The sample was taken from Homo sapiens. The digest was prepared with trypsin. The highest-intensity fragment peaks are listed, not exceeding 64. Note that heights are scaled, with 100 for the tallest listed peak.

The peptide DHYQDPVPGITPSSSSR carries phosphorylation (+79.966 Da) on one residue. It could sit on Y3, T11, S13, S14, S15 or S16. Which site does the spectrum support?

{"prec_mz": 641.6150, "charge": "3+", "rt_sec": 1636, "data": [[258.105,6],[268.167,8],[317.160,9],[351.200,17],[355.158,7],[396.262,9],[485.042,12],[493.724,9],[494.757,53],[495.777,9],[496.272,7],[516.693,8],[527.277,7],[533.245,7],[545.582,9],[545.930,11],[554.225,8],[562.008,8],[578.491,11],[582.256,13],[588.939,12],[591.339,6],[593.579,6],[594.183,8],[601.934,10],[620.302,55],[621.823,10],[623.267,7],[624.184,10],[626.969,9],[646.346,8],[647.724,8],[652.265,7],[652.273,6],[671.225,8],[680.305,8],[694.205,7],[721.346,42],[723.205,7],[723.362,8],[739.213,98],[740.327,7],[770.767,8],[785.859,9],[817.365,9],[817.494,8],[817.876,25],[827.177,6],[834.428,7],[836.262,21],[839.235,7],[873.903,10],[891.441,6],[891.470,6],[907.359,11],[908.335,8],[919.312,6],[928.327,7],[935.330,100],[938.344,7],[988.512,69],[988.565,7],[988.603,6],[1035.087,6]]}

Site assignment: Y3 (DHY(+79.97)QDPVPGITPSSSSR). Y3 fits b5 at 739.213, b7 at 935.330 and y10 at 988.512; the alternative, T11, fails to. Compatible with b5 at 739.213, b7 at 935.330 and y10 at 988.512: Y3. Not compatible: S13. Ion evidence (b5 at 739.213, b7 at 935.330 and y10 at 988.512) fits Y3, not S14.

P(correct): 99%
Ion assignments:
| m/z | ion |
|---|---|
| 268.167 | int PGI |
| 351.200 | int PVPG |
| 494.757 | y10^2 |
| 516.693 | b8^2 |
| 620.302 | y6 |
| 624.184 | b4 |
| 652.273 | b11^2 |
| 721.346 | y7 |
| 739.213 | b5 |
| 834.428 | y8 |
| 836.262 | b6 |
| 891.441 | y9 |
| 935.330 | b7 |
| 988.512 | y10 |